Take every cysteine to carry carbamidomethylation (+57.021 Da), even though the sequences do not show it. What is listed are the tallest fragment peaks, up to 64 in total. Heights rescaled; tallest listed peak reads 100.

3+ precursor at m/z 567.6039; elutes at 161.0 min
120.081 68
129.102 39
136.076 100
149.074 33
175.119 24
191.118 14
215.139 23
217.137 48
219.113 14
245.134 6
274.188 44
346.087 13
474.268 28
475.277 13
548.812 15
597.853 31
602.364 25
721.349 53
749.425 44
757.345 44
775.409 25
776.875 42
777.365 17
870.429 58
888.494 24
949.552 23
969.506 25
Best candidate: MQDDDFSLFKAEVR
Probability correct: 0.99
Could also be: none
Mass error: +1.4 ppm
Protein's organism: Pseudomonas putida
Measured neutral mass: 1699.790 Da
Peak labels: {"immonium F": 120.081, "y(12)++": 721.349, "y(2)": 274.188, "y(6)": 749.425, "y(13)-NH3++": 776.875, "y(4)": 474.268, "y(5)": 602.364, "y(1)": 175.119, "y(8)": 949.552, "y(9)++": 548.812, "int DDD": 346.087, "y(8)++": 475.277}

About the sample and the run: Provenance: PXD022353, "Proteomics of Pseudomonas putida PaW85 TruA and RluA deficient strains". This sample is of Pseudomonas putida KT2440 origin. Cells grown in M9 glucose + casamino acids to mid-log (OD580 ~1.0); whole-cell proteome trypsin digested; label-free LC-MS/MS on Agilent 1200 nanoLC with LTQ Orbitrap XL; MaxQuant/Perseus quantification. Conditions of this sample: strain: PaW85 (KT2440 isogenic); material: whole cells; genotype: truA deletion; medium: M9 glucose + casamino acids; time: mid-log phase. Digestion of the proteins employed trypsin. Data were collected on LTQ Orbitrap XL.